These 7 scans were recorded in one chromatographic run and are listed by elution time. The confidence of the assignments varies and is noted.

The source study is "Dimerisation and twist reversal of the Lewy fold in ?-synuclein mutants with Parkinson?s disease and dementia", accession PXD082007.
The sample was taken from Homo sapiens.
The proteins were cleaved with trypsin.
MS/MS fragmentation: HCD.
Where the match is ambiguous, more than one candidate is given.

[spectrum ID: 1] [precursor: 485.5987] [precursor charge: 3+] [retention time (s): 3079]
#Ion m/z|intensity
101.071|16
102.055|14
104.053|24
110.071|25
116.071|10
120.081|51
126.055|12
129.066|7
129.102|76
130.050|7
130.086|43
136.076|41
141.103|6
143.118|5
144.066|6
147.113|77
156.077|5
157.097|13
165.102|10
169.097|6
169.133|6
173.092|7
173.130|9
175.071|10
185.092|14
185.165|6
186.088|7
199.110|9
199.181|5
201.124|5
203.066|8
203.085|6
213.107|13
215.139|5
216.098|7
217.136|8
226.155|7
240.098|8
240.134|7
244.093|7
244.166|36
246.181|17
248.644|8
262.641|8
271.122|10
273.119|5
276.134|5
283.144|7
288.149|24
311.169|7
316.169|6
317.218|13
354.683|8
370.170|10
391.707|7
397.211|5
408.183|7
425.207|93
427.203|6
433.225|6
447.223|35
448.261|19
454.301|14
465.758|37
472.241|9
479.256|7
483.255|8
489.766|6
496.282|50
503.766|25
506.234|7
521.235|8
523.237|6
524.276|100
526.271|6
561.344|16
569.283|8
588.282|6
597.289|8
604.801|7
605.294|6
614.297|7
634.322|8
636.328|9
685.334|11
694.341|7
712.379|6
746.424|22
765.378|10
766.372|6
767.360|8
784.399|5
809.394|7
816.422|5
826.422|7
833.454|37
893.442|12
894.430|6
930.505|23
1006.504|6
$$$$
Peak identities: y1 +K 147.11, y2 +V 246.18, y3 +A 317.22, y4 +M 448.26, y5 +I 561.34, y7 +GQ 746.42, y8 +S 833.45, y9 +P 930.51, y9^2 465.76, b2 +MR 288.15, b3 +H 425.21, b3^2 213.11, b4 +V 524.28, b4^2 262.64, b5^2 +P 311.17, b6^2 +S 354.68, b7 +G 765.38, b8 +Q 893.44, b8^2 447.22, b9^2 +I 503.77, b10^2 +M 569.28, b11^2 +A 604.80, y1-18 129.10, y1-17 130.09, y8-17 816.42, b2-17 271.12, b3-17 408.18, a3 397.21, a4 496.28, p-18^3 479.26, internal PS-28 157.10, internal PS 185.09, internal GQ 186.09, internal MA 203.09, internal SGQ 273.12, internal IMA 316.17, internal PSGQ 370.17, internal PSGQI 483.26, internal PSGQIM 614.30, immonium Q 101.07, immonium M 104.05, immonium H 110.07
Call: MRHVPSGQIMAVK with an M+1 precursor 0.99
PTMs: none; Calculated monoisotopic mass: 1452.7694 Da; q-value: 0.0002

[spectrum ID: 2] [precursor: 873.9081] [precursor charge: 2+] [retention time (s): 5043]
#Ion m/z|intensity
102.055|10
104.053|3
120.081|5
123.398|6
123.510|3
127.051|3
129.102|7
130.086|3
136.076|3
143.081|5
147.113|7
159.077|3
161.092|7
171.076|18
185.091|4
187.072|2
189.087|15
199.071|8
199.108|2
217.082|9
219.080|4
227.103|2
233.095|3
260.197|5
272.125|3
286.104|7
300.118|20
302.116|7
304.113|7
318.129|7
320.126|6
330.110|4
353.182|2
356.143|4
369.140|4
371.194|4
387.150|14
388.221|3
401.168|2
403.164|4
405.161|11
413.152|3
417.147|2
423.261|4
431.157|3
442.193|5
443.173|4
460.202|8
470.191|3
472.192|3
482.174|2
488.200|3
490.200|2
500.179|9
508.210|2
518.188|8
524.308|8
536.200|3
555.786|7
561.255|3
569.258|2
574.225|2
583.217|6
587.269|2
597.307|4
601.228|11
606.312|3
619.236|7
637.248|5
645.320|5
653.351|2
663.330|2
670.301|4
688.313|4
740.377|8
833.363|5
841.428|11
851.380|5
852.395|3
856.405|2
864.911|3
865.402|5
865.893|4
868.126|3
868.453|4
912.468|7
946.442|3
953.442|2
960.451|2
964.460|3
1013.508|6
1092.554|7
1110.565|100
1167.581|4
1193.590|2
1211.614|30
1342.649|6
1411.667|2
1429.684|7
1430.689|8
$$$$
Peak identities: y1 +K 147.11, y2 +L 260.20, y3 +Y 423.26, y4 +T 524.31, y5 +E 653.35, y6 +S 740.38, y7 +T 841.43, y8 +A 912.47, y9 +T 1013.51, y10 +P 1110.57, y10^2 555.79, y11 +T 1211.61, y11^2 606.31, y12 +M 1342.65, y13 +S 1429.68, b2 +TS 189.09, b3 +E 318.13, b4 +S 405.16, b5 +M 536.20, b6 +T 637.25, y1-18 129.10, y1-17 130.09, y10-18 1092.55, y11-18^2 597.31, y13-18 1411.67, b2-18 171.08, b3-18 300.12, b4-18 387.15, b5-18 518.19, b6-18 619.24, a2 161.09, p-17^2 865.40, internal SE-18 199.07, internal TP 199.11, internal SE 217.08, internal SM 219.08, internal MT 233.10, internal SES-18 286.10, internal SMT-18 302.12, internal SES 304.11, internal SMT 320.13, internal TPTA 371.19, internal PTATSE 587.27, immonium E 102.06, immonium M 104.05, immonium Y 136.08, y13 13C 1430.69
Call: TSESMTPTATSETYLK 0.99
PTMs: none; Calculated monoisotopic mass: 1745.8029 Da; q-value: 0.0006; Peptide ends: one end was not made by the enzyme

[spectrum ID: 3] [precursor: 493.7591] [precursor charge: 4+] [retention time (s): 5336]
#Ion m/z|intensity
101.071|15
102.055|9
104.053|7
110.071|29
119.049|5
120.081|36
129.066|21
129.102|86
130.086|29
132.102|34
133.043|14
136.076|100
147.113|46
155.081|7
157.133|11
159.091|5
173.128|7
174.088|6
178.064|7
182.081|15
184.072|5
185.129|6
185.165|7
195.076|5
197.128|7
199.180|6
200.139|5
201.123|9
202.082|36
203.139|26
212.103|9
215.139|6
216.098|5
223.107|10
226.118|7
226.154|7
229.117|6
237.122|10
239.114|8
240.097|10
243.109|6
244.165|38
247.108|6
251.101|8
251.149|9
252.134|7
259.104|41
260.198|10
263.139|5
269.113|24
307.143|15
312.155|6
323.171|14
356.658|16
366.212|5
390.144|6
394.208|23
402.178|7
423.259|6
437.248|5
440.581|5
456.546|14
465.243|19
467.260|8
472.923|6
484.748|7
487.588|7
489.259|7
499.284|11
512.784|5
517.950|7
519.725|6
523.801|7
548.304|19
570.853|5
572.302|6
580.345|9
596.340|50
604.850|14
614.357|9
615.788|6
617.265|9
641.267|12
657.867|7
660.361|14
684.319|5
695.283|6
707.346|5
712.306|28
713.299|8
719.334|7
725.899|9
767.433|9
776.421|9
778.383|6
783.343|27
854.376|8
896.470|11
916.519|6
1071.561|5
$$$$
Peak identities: y1 +K 147.11, y2 +I 260.20, y3 +Y 423.26, y6 +TDK 767.43, y7 +E 896.47, y8^2 +K 512.78, y9^2 +A 548.30, y10^2 +L 604.85, y12^2 +NQ 725.90, y13^2 +T 776.42, y13^3 517.95, y14^3 +Y 572.30, y1-18 129.10, y1-17 130.09, y10-17^2 596.34, y11-17^2 660.36, b2-18 239.11, b2-17 240.10, b3-18 402.18, b5-18 617.27, a1 101.07, p-17^4 489.26, immonium E 102.06, immonium Y 136.08
Call: QQYTNQLAKETDKYIK with an M+1 precursor 0.99
PTMs: none; Calculated monoisotopic mass: 1970.0109 Da; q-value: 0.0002

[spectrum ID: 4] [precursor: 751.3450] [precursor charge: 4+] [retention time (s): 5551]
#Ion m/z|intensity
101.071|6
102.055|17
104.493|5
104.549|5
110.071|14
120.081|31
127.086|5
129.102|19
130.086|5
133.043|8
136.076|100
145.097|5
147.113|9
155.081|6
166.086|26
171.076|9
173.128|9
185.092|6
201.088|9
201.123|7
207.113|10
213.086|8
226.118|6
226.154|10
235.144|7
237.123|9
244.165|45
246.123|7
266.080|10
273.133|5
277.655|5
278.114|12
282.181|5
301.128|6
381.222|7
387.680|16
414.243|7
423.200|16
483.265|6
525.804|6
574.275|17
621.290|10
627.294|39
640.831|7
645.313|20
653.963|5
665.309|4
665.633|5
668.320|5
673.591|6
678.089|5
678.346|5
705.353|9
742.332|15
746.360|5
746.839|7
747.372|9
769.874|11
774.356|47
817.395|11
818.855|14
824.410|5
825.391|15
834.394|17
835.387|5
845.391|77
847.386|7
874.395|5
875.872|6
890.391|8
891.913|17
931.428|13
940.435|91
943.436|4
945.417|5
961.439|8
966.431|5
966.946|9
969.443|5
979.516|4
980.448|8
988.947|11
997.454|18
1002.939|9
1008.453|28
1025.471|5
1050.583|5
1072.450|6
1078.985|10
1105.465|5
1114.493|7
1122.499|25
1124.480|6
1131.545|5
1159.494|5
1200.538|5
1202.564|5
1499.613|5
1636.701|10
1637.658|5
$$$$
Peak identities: y1 +K 147.11, y2 +P 244.17, y3 +H 381.22, y9^2 525.80, y11^2 +DD 640.83, y12^2 +E 705.35, y13^2 +E 769.87, y14^2 +E 834.39, y15^2 +D 891.91, y16^2 +P 940.44, y16^3 627.29, y17^2 +N 997.45, y17^3 665.31, y18^2 +Y 1078.99, y19^2 +A 1114.49, b4 414.24, b5 +C(cam) 574.28, b6 +A 645.31, b7 +E 774.36, b7^2 387.68, b8 +A 845.39, b8^2 423.20, b9 +Y 1008.45, b10 +N 1122.50, y1-18 129.10, y1-17 130.09, y2-18 226.15, y14-18^2 825.39, y16-18^2 931.43, y17-17^2 988.95, b10-17 1105.47, a7 746.36, a8 817.40, p-17^4 746.84, internal PD-28 185.09, internal AE 201.09, internal PD 213.09, internal YN 278.11, immonium E 102.06, immonium H 110.07, immonium C(cam) 133.04, immonium Y 136.08
Call: RASVC(cam)AEAYNPDEEEDDAESRIIHPK with an M+1 precursor 0.99
PTMs: carbamidomethylation on C5; Calculated monoisotopic mass: 3000.3519 Da; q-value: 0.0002

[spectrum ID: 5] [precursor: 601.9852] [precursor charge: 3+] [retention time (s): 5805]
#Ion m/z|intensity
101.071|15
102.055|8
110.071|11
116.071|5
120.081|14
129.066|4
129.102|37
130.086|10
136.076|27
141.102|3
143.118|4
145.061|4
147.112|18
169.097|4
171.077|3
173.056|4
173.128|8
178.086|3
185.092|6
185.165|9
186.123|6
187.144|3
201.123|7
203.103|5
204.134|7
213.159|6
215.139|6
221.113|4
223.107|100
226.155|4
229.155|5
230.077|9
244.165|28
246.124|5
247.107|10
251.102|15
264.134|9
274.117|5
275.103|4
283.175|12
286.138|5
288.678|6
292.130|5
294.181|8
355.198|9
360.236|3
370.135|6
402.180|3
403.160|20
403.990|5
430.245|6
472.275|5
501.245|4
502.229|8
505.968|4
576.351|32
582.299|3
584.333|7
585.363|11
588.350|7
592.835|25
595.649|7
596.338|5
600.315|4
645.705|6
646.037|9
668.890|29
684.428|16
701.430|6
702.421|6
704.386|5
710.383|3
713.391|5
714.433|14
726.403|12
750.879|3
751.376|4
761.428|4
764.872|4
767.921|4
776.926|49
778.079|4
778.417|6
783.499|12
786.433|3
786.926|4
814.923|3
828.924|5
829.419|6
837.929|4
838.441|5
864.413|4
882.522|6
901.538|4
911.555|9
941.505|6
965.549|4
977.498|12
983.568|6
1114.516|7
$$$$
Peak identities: y1 +K 147.11, y2 +F 294.18, y5 +PGK 576.35, y5^2 288.68, y12^2 668.89, y13^2 +D 726.40, y14^2 +T 776.93, b2 +SY 251.10, b10 1114.52, b15^2 828.92, y1-18 129.10, y1-17 130.09, y14-18^2 767.92, a2 223.11, p-18^3 595.65, internal PGK 283.18, internal PGKF 430.25, immonium F 120.08, immonium Y 136.08, b15^2 13C 829.42
Call: SYTDYRVGTALPGKFK with an M+1 precursor 0.90
PTMs: none; Calculated monoisotopic mass: 1801.9363 Da; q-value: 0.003

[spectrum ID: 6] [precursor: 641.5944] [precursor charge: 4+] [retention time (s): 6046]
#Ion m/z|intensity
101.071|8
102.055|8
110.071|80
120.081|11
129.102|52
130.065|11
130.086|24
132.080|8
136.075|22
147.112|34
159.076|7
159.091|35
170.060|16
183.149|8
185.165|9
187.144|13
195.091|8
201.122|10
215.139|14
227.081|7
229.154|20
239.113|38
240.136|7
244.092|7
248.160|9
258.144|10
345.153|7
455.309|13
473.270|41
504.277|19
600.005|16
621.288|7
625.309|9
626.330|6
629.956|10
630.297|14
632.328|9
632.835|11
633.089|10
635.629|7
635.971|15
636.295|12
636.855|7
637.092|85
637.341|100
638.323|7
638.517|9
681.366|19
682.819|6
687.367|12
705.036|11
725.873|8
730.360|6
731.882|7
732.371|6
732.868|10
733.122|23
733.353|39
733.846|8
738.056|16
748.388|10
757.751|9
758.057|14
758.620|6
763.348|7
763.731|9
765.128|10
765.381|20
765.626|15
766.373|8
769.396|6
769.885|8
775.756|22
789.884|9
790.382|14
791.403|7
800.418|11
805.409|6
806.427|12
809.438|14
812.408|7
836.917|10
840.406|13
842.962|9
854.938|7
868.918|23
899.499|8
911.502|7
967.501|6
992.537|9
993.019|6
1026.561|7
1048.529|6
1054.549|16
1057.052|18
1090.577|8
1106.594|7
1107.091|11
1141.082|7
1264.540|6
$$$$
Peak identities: y1 +K 147.11, y5 504.28, y16^2 842.96, y17^2 +I 899.50, y17^3 600.01, y19^2 +AD 992.54, y20^2 +E 1057.05, y20^3 705.04, y21^2 +V 1106.59, y21^3 738.06, y22^3 +L 775.76, y23^3 +T 809.44, b2 +HT 239.11, b7 766.37, b19^3 687.37, b22^3 +ASA 763.73, b23^3 +Q 806.43, y1-18 129.10, y1-17 130.09, y2-17 258.14, y20-17^2 1048.53, p-18^4 637.09, p-17^4 637.34, immonium Q 101.07, immonium E 102.06, immonium H 110.07, y21^2 13C 1107.09
Call: HTLVEADIGIQAERVRGVN(deam)ASAQK 0.80; else HTLVEADIGIQ(deam)AERVRGVNASAQK 0.10
These differ only in where the modification sits.

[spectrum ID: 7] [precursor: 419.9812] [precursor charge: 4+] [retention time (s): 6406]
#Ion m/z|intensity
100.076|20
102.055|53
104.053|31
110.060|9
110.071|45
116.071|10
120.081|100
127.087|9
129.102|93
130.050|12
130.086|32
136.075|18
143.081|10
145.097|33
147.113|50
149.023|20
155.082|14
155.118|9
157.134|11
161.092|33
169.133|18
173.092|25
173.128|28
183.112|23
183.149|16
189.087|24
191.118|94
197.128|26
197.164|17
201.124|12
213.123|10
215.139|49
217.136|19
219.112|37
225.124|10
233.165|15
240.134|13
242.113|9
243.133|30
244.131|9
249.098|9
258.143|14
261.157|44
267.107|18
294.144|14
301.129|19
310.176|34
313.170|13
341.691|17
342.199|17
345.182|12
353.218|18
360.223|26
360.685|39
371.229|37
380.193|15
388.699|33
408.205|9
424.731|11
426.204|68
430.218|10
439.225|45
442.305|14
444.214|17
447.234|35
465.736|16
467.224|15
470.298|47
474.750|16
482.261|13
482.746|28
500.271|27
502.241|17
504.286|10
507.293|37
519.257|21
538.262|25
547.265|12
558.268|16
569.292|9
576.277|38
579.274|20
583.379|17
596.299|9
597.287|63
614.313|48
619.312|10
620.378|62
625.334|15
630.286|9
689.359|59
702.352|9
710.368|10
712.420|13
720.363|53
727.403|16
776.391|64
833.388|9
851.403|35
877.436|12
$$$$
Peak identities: y1 +K 147.11, y2 +N 261.16, y3 +V 360.22, b2 +KD 244.13, b4 +LI 470.30, y1-18 129.10, y1-17 130.09, a4 442.31, immonium M 104.05
Call: KDLIVM(ox)LRDTDVNK with an M+1 precursor 0.25